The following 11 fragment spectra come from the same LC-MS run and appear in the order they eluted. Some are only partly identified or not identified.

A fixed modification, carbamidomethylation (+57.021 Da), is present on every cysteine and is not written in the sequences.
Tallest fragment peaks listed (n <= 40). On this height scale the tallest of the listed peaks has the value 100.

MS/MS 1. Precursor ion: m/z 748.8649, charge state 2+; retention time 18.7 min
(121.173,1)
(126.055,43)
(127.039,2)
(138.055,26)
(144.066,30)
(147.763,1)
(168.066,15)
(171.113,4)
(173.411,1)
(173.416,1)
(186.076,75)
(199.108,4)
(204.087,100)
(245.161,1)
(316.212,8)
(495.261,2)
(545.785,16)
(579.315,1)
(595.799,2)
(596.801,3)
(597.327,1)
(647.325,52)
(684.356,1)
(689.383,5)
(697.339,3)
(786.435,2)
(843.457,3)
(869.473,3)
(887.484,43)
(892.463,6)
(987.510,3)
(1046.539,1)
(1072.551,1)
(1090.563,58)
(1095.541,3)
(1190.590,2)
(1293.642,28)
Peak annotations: 138.055 is HexNAc fragment oxonium | 144.066 is HexNAc fragment oxonium | 168.066 is HexNAc-2H2O oxonium | 171.113 is a2 | 186.076 is HexNAc-H2O oxonium | 199.108 is b2 | 204.087 is HexNAc oxonium | 545.785 is Y1++ | 579.315 is b6-H2O | 597.327 is b6 | 684.356 is b7 | 689.383 is y7 | 786.435 is y8 | 887.484 is Y0 | 1090.563 is Y1
Best candidate: TPPTTVSGK, carrying O-linked sugar of composition HexNAc3 (+609.238 Da) at an undetermined site
Match confidence: 90%

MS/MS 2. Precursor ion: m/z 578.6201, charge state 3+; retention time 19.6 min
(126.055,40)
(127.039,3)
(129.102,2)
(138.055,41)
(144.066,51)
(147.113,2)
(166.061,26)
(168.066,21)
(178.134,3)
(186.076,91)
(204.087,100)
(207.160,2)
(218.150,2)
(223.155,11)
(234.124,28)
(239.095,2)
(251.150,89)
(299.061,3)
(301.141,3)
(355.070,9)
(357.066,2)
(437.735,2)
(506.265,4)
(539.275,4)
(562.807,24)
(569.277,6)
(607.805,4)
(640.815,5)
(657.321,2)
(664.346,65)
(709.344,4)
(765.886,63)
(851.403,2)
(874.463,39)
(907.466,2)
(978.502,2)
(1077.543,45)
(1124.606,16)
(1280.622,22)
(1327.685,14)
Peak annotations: 129.102 is y1-H2O | 138.055 is HexNAc fragment oxonium | 144.066 is HexNAc fragment oxonium | 147.113 is y1 | 168.066 is HexNAc-2H2O oxonium | 186.076 is HexNAc-H2O oxonium | 204.087 is HexNAc oxonium | 218.150 is y2 | 223.155 is a2 | 251.150 is b2 | 437.735 is y9++ | 506.265 is y10++ | 562.807 is Y0++ | 664.346 is Y1++ | 874.463 is y9 | 907.466 is b9 | 978.502 is b10 | 1124.606 is Y0 | 1327.685 is Y1
Best candidate: IHPSSNTAVAK and O-linked sugar of composition HexNAc3 (+609.238 Da), position not fixed by the fragments
Match confidence: 90%

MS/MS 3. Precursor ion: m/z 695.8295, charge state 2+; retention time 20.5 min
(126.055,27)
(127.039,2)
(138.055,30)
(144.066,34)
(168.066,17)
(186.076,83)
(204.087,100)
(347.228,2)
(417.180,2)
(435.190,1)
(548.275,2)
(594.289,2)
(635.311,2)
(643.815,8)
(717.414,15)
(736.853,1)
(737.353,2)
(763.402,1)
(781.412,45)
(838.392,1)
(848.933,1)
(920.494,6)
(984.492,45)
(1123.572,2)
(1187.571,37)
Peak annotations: 138.055 is HexNAc fragment oxonium | 144.066 is HexNAc fragment oxonium | 168.066 is HexNAc-2H2O oxonium | 186.076 is HexNAc-H2O oxonium | 204.087 is HexNAc oxonium | 347.228 is y3 | 417.180 is b4-H2O | 435.190 is b4 | 548.275 is b5 | 635.311 is b6 | 781.412 is Y0 | 984.492 is Y1
Best candidate: M(ox)STVLSK and O-linked sugar of composition HexNAc3 (+609.238 Da), position not fixed by the fragments
Match confidence: 90%

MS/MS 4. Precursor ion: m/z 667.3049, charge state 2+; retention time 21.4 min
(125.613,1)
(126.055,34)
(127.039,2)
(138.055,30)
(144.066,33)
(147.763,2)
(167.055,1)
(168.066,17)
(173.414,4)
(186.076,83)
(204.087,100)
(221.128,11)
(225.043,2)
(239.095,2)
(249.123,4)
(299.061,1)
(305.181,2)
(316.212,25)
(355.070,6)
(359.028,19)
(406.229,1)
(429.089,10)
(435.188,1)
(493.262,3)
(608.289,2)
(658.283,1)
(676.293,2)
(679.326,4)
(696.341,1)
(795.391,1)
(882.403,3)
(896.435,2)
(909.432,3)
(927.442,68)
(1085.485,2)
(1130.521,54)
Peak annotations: 138.055 is HexNAc fragment oxonium | 144.066 is HexNAc fragment oxonium | 168.066 is HexNAc-2H2O oxonium | 186.076 is HexNAc-H2O oxonium | 204.087 is HexNAc oxonium | 221.128 is a2 | 249.123 is b2 | 305.181 is y3 | 406.229 is y4 | 435.188 is b4 | 493.262 is y5 | 608.289 is y6 | 676.293 is b7-H2O | 679.326 is y7 | 927.442 is Y0 | 1130.521 is Y1
Best candidate: TFADSTASK with O-linked sugar of composition HexNAc2 (+406.159 Da); the site is not settled
Match confidence: 90%

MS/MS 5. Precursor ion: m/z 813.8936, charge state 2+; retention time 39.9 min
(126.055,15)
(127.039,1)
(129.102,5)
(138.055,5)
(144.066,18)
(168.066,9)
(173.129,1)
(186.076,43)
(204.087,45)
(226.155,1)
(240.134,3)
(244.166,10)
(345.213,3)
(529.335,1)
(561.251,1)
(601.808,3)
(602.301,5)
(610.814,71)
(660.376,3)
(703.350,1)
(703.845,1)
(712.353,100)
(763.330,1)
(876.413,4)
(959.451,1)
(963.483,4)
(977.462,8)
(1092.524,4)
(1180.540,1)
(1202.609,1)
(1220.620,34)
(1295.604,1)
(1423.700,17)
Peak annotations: 129.102 is y1-H2O | 138.055 is HexNAc fragment oxonium | 144.066 is HexNAc fragment oxonium | 168.066 is HexNAc-2H2O oxonium | 186.076 is HexNAc-H2O oxonium | 204.087 is HexNAc oxonium | 226.155 is y2-H2O | 240.134 is b2-H2O | 244.166 is y2 | 345.213 is y3 | 529.335 is y5 | 561.251 is b5 | 610.814 is Y0++ | 660.376 is y6 | 712.353 is Y1++ | 763.330 is b7 | 876.413 is b8 | 959.451 is b9-H2O | 963.483 is y9 | 977.462 is b9 | 1092.524 is y10 | 1220.620 is Y0 | 1423.700 is Y1
Best candidate: KESTDMAITPK with O-linked sugar of composition HexNAc2 (+406.159 Da) (unlocalised)
Match confidence: 90%

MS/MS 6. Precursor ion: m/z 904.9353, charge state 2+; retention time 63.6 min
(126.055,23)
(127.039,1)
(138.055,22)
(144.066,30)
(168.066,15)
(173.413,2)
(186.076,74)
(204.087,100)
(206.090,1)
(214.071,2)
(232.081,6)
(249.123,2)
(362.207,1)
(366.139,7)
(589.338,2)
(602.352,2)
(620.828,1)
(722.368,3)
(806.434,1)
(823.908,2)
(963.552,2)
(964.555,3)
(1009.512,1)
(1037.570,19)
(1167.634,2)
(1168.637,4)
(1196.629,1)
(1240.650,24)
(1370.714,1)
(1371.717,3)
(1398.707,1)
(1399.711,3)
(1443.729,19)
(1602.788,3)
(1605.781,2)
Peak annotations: nothing assigned
Best candidate: unknown

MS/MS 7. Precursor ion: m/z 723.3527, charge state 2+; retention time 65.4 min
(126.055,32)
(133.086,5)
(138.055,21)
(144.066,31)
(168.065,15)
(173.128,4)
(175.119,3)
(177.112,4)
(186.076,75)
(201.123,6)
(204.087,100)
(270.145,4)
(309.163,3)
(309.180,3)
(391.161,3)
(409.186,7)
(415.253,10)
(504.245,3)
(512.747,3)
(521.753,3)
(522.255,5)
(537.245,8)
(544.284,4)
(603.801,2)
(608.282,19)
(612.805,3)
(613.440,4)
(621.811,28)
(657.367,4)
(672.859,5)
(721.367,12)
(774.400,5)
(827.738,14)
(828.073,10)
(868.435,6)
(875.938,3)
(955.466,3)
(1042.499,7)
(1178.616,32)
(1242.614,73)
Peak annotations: 138.055 is HexNAc fragment oxonium | 144.066 is HexNAc fragment oxonium | 168.065 is HexNAc-2H2O oxonium | 173.128 is a2 | 175.119 is y1 | 186.076 is HexNAc-H2O oxonium | 201.123 is b2 | 204.087 is HexNAc oxonium | 270.145 is b3-H2O | 409.186 is y3 | 504.245 is b5-H2O | 512.747 is y9-H2O++ | 521.753 is y9++ | 522.255 is b5 | 537.245 is y4 | 544.284 is y5-CH4SO | 608.282 is y5 | 621.811 is Y0++ | 657.367 is y6-CH4SO | 721.367 is y6 | 868.435 is y7 | 955.466 is y8 | 1042.499 is y9 | 1242.614 is Y0
Best candidate: ISSSFLAQSM(ox)R plus O-linked sugar of composition HexNAc1 (+203.079 Da), site not determined
Match confidence: 90%

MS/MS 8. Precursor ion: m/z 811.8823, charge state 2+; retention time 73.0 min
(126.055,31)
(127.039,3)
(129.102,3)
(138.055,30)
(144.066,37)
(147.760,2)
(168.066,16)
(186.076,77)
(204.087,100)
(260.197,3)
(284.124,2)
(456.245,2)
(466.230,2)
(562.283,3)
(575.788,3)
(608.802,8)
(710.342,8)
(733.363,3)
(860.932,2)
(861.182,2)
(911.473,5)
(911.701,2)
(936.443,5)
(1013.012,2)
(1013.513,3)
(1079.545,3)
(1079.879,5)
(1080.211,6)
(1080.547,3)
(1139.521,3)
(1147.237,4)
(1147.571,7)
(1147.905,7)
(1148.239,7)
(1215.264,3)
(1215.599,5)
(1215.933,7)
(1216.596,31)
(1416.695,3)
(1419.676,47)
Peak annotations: nothing assigned
Best candidate: not identified

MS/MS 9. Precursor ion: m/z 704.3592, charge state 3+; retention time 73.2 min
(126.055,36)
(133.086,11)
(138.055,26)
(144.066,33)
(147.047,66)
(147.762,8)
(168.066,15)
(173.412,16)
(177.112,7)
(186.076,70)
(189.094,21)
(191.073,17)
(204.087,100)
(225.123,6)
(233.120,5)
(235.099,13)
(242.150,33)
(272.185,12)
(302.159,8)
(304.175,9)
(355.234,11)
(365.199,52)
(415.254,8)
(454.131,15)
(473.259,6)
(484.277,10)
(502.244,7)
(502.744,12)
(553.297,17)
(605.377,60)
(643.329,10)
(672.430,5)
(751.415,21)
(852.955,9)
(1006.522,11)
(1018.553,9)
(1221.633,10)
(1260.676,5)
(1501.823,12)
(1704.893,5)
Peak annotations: nothing assigned
Best candidate: no reliable match

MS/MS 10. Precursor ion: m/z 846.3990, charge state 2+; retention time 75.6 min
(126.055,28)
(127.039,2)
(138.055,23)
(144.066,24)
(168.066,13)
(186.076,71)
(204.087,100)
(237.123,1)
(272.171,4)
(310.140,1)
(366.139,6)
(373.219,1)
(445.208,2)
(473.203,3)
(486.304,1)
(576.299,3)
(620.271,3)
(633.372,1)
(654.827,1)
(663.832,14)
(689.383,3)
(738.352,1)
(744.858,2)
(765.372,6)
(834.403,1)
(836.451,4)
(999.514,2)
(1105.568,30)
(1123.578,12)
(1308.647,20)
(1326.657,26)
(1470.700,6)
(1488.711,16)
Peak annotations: 138.055 is HexNAc fragment oxonium | 144.066 is HexNAc fragment oxonium | 168.066 is HexNAc-2H2O oxonium | 186.076 is HexNAc-H2O oxonium | 204.087 is HexNAc oxonium | 272.171 is y2 | 310.140 is b3-H2O | 366.139 is HexHexNAc oxonium | 373.219 is y3 | 473.203 is b4-H2O | 486.304 is y4 | 620.271 is b5-H2O | 633.372 is y5 | 663.832 is Y1++ | 834.403 is b7-H2O | 1123.578 is Y0 | 1326.657 is Y1
Best candidate: EPTYFLTPR and O-linked sugar of composition HexNAc2Hex1 (+568.212 Da), position not fixed by the fragments
Match confidence: 90%

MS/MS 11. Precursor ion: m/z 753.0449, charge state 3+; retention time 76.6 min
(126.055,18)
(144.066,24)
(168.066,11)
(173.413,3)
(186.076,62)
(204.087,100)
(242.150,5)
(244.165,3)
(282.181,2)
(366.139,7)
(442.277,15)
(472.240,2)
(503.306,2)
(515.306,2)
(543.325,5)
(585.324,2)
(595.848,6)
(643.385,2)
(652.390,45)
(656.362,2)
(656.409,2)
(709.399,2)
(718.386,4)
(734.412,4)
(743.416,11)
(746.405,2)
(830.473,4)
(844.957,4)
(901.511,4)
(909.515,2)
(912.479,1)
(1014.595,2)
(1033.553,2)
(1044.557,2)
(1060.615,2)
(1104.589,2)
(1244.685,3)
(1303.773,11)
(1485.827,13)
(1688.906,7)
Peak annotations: 144.066 is HexNAc fragment oxonium | 168.066 is HexNAc-2H2O oxonium | 186.076 is HexNAc-H2O oxonium | 204.087 is HexNAc oxonium | 242.150 is b2 | 366.139 is HexHexNAc oxonium | 442.277 is y4 | 472.240 is b4 | 543.325 is y5 | 585.324 is b5 | 656.362 is b6 | 656.409 is y6 | 743.416 is Y0++ | 830.473 is y8 | 844.957 is Y1++ | 901.511 is y9 | 1014.595 is y10 | 1044.557 is b10 | 1244.685 is y12 | 1485.827 is Y0 | 1688.906 is Y1
Best candidate: IQTELASSLTPGLR and O-linked sugar of composition HexNAc3Hex1 (+771.291 Da), position not fixed by the fragments
Match confidence: 90%

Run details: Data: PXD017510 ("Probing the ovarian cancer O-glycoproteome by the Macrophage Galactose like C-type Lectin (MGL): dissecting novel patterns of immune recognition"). The sample was sourced from Homo sapiens. The study probes the ovarian cancer O-glycoproteome for Tn-carrying glycopeptides that bind the dendritic cell lectin MGL, using lectin weak affinity chromatography with MGL or VVA on glycoengineered ovarian cancer cells (COSMC knockout SimpleCells) and tumor tissues. These runs are VVA-enriched glycopeptides from total cell lysate or secretome of two ovarian cancer cell lines. Sample conditions: strain: OVCAR-3; material: total cell lysate; genotype: COSMC knockout (SimpleCell); medium: RPMI 1640 with 10% fetal calf serum; health: ovarian cancer; extract: VVA lectin weak affinity chromatography Tn-glycopeptide enrichment. Proteins were digested with trypsin. The instrument was Orbitrap Fusion, and the fragmentation method was HCD.